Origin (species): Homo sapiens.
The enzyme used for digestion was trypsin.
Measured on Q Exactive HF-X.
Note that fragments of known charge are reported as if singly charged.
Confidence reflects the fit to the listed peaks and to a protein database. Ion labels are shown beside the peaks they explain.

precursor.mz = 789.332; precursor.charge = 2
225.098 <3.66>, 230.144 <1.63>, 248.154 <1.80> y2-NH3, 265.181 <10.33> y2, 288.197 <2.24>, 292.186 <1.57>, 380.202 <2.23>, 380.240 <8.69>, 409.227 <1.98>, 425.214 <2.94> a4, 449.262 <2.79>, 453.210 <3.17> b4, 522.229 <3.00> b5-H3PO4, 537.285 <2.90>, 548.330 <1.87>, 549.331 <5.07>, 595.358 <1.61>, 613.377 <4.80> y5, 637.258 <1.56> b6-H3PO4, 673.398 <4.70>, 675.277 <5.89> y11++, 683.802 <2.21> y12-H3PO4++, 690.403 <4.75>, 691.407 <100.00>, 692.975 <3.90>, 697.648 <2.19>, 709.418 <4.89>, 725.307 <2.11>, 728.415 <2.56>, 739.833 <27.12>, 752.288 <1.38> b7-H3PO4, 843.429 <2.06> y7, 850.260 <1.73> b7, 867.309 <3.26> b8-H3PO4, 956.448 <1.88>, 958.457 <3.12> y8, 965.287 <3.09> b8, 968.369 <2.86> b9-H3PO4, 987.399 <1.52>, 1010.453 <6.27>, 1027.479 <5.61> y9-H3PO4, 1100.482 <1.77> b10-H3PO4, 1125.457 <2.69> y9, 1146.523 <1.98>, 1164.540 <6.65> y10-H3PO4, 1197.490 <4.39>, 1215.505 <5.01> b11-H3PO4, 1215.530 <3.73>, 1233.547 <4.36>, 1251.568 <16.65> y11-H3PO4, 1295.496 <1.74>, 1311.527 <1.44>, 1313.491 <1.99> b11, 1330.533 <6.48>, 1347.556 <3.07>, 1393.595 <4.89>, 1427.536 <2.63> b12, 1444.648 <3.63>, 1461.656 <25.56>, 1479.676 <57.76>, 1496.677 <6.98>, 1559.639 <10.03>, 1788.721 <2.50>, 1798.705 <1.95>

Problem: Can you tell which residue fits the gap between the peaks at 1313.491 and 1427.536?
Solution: Measured gap 114.045 versus residue mass 114.043: a match to asparagine (N).

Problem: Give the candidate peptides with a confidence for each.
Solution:
* LDSHS(+79.97)DDDTK(+4.03)DNK(+4.03), 99%

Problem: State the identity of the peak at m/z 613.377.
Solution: m/z 613.377 is identified as y5, representing the last 5 residues (TKDNK), charge 1+.

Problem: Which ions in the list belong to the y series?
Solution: y2, y5, y7, y8, y9 and y11.